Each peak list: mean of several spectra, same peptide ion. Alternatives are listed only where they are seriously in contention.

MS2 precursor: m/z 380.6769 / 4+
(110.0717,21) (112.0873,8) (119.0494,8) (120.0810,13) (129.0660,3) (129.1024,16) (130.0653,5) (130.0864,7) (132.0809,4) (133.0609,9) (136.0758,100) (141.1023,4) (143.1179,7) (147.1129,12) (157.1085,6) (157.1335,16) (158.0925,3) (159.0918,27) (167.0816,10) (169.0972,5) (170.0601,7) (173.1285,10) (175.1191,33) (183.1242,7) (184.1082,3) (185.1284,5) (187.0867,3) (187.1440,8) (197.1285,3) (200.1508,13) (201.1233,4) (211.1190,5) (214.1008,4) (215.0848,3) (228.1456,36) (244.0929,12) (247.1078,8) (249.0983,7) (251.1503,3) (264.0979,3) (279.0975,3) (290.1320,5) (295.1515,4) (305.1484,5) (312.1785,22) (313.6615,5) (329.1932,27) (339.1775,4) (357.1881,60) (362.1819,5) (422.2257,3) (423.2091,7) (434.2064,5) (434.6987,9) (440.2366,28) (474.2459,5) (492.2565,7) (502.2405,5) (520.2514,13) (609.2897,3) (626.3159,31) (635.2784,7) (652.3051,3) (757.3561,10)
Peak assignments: 175.1191 y1 +R; 312.1785 y2 +H; 440.2366 y3 +Q; 626.3159 y4 +W; 313.6615 y4++; 757.3561 y5 +M; 228.1456 b2 +RA; 357.1881 b3 +E; 520.2514 b4 +Y; 635.2784 b5 +D; 157.1085 y1-H2O; 158.0925 y1-NH3; 295.1515 y2-NH3; 422.2257 y3-H2O; 423.2091 y3-NH3; 609.2897 y4-NH3; 305.1484 y4-NH3++; 434.6987 y6-NH3++; 211.1190 b2-NH3; 339.1775 b3-H2O; 502.2405 b4-H2O; 200.1508 a2; 329.1932 a3; 492.2565 a4; 244.0929 int DQ; 279.0975 int YD; 110.0717 imm(H); 112.0873 imm(R-NH3); 136.0758 imm(Y); 159.0918 imm(W)
Likeliest peptide: RAEYDQMWQHR, 99%
Modifications: none; Chemical formula: C65H94N22O19S; Explained intensity: 70%; Backbone bonds with an ion: 9 of 10; From protein: Curved DNA-binding protein (cbpA, P36659); Organism: Escherichia coli

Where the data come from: Organism(s): Escherichia coli. For these spectra the fragmentation method was HCD.